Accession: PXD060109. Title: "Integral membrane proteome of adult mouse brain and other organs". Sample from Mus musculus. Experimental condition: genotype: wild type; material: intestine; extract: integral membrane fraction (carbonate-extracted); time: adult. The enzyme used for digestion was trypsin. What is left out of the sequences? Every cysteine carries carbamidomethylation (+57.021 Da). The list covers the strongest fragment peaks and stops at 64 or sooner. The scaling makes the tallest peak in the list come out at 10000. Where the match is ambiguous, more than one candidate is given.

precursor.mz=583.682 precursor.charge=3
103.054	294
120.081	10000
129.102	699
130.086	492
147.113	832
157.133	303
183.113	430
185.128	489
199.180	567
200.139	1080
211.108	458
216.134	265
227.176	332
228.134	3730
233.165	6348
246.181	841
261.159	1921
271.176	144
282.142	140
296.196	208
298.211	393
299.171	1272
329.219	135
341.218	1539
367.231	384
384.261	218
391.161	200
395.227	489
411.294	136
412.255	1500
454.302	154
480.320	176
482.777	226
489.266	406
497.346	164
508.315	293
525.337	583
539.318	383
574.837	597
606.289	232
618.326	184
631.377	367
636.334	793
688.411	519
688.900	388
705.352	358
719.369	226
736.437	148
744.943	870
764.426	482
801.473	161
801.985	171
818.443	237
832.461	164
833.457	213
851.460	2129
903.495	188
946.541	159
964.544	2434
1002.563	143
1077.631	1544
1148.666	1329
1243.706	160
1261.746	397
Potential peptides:
  FLLNLAIISKFNEVK (prob. 99%)
Modifications: none
Molecular formula: C84H137N19O21
Theoretical neutral mass: 1748.0236 Da
Intensity explained: 87%
Bond coverage: 11 of 14
Source protein: Long-chain-fatty-acid--CoA ligase 5 (Acsl5, Q8JZR0)
Taxon: Mus musculus
Order taken from the database: F1-L2, L3-N4, N12-E13
Ions assigned:
120.081  Imm-F
233.165  a2
228.134  LN internal
964.544  y8
851.460  y7
261.159  b2
1077.631  y9
341.218  LLN internal
412.255  LNLA internal
1148.666  y10
299.171  NLA internal
200.139  LN-CO internal
744.943  y13 2+
246.181  y2
147.113  y1
636.334  y5
129.102  y1-H2O
574.837  y10 2+
199.180  LL-CO internal
130.086  y1-NH3
185.128  LA internal
764.426  y6
489.266  y4
1261.746  y11
298.211  LAI internal
539.318  y9 2+
631.377  y11 2+
227.176  LL internal
157.133  LA-CO internal
216.134  SK internal
482.777  y8 2+
833.457  y7-H2O
391.161  FNE internal
618.326  y5-H2O
946.541  y8-H2O
454.302  LLNL internal
411.294  LAII internal
329.219  ISK internal